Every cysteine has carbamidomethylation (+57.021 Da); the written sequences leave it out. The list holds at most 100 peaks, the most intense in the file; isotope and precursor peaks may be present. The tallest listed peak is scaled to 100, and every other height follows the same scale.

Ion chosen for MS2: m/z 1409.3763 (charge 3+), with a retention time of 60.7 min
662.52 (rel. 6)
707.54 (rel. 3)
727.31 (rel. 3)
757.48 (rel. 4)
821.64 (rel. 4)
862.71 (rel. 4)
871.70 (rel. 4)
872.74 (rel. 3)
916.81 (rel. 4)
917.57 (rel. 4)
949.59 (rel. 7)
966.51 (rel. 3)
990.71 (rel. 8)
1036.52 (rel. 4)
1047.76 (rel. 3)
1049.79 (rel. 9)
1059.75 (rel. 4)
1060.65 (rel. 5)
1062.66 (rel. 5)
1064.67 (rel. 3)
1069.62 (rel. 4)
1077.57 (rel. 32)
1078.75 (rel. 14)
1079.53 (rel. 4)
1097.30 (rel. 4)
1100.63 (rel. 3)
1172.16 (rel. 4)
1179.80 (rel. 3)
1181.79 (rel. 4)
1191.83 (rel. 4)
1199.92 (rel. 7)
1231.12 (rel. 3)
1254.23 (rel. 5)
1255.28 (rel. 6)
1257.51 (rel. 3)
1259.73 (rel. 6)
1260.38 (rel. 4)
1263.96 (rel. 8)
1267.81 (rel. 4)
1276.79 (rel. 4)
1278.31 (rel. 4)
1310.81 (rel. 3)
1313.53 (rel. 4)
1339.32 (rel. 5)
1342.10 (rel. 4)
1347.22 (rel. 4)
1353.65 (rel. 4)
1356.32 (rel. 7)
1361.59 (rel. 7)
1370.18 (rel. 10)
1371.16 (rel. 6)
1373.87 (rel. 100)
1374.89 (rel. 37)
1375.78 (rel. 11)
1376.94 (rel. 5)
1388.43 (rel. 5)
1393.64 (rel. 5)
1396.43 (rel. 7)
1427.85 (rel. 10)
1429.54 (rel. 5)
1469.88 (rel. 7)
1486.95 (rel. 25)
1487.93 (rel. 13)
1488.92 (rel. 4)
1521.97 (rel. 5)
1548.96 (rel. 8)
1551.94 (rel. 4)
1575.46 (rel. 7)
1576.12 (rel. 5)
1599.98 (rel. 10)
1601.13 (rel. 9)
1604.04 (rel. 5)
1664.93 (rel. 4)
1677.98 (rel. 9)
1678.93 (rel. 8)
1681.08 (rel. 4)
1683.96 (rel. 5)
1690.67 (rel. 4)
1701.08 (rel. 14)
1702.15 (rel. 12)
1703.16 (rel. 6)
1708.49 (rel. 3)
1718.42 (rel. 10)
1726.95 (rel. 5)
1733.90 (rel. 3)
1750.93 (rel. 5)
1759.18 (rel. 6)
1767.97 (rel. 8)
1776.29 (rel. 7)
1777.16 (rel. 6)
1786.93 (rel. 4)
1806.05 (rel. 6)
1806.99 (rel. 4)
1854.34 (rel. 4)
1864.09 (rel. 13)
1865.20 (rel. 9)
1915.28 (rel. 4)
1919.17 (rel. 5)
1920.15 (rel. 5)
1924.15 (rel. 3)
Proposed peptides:
- RMNIFEASQPNFLEQLDLSKYTLLPNTAGASTAEEAVR with an M+1 precursor	long shot, 30%
- RMNIFEASQPNFLEQLDLSKYTLLPN(+0.98)TAGASTAEEAVR	long shot, 30%
- RMNIFEASQPNFLEQ(+0.98)LDLSKYTLLPNTAGASTAEEAVR	long shot, 10%
Measured neutral mass: 4225.107 Da (M+1 peak)
Labelled peaks, taking the likeliest candidate:
990.71,y10
1276.79,y13
1373.87,y14
1486.95,y15
1599.98,y16
1701.08,y17
1864.09,y18
1339.32,y25^2
662.52,b5
949.59,b8
1077.57,b9
1548.96,b13
1677.98,b14
1806.05,b15
1919.17,b16
1181.79,b20^2
1370.18,b23^2
1259.73,y13-17
1060.65,b9-17
1049.79,a9 or b27-18^3
1078.75,b9 isotope
1374.89,y14 isotope
1487.93,y15 isotope
1601.13,y16 isotope
1678.93,b14 isotope
1702.15,y17 isotope
1806.99,b15 isotope
1865.20,y18 isotope
1920.15,b16 isotope

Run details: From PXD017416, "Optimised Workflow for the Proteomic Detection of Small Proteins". Source organism: Bacillus subtilis subsp. subtilis str. 168. Sample conditions: strain: 168 trp+; material: cells (intracellular proteins); extract: Arg-C digest; method: LTQ Orbitrap Elite, CID. Note that fragmentation was by CID. Fragment masses are of low resolution, good to about 0.5 m/z.